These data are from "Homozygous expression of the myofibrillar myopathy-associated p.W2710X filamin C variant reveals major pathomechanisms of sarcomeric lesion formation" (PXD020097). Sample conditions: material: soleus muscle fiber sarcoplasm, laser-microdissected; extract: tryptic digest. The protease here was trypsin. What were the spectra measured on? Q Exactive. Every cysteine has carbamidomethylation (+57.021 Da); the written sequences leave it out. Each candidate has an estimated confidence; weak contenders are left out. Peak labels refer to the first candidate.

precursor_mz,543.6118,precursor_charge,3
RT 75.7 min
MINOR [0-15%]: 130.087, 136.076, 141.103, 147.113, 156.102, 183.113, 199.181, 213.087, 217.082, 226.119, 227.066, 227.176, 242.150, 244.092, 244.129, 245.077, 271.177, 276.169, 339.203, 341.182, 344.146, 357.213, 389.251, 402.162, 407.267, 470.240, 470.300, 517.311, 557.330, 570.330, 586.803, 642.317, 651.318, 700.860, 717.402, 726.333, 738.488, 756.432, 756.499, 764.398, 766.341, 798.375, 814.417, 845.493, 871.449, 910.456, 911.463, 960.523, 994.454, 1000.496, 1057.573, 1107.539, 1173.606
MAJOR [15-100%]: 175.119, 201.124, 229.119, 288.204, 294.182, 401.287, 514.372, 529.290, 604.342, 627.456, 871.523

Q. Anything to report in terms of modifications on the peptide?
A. None.

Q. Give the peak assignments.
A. 147.113 is y1, 294.182 is y2, 407.267 is y3, 570.330 is y4, 717.402 is y5, 845.493 is y6, 960.523 is y7, 1057.573 is y8, 529.290 is y8^2, 586.803 is y9^2, 700.860 is y11^2, 229.119 is b2, 130.087 is y1-17, 276.169 is y2-18, 642.317 is y10-18^2, 201.124 is a2, 213.087 is internal DP, 217.082 is internal ED-28, 227.066 is internal ED-18, 244.129 is internal DK, 245.077 is internal ED, 341.182 is internal PDK, 344.146 is internal VED, 651.318 is internal PDKFY, 764.398 is internal PDKFYI, 136.076 is Y immonium

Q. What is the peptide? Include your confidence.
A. {"DIVEDPDKFYIFK": 0.99}

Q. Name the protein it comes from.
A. Sarcalumenin (Srl, Q7TQ48), residues 369 to 381.

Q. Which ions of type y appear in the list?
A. y1, y2, y3, y4, y5, y6, y7, y8, y9 and y11.

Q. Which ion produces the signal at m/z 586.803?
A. m/z 586.803 is labelled y9^2, which refers to the last 9 residues (DPDKFYIFK), charge 2+.